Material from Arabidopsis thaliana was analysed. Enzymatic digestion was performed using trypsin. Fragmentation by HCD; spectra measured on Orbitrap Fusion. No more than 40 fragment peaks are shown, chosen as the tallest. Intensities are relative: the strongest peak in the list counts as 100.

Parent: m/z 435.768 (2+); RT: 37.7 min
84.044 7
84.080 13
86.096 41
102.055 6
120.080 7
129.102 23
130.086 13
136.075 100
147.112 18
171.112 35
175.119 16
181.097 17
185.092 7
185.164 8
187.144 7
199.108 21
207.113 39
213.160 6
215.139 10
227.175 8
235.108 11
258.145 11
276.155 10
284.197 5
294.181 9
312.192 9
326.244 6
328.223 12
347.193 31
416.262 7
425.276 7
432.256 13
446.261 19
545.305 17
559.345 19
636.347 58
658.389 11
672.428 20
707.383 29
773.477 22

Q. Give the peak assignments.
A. 147.112 -> y1 +K, 276.155 -> y2 +E, 347.193 -> y3 +A, 446.261 -> y4 +V, 559.345 -> y5 +L, 672.428 -> y6 +I, 773.477 -> y7 +T, 199.108 -> b2 +PT, 312.192 -> b3 +I, 425.276 -> b4 +L, 129.102 -> y1-H2O, 130.086 -> y1-NH3, 258.145 -> y2-H2O, 181.097 -> b2-H2O, 294.181 -> b3-H2O, 171.112 -> a2, 284.197 -> a3, 185.164 -> int(LV-CO), 187.144 -> int(TI-CO), 213.160 -> int(LV), 215.139 -> int(TI), 227.175 -> int(IL), 326.244 -> int(ILV), 328.223 -> int(TIL), 84.044 -> immonium E-H2O, 84.080 -> immonium K-NH3, 86.096 -> immonium L/I, 102.055 -> immonium E

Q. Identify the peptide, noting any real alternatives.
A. PTILVAEK [99%]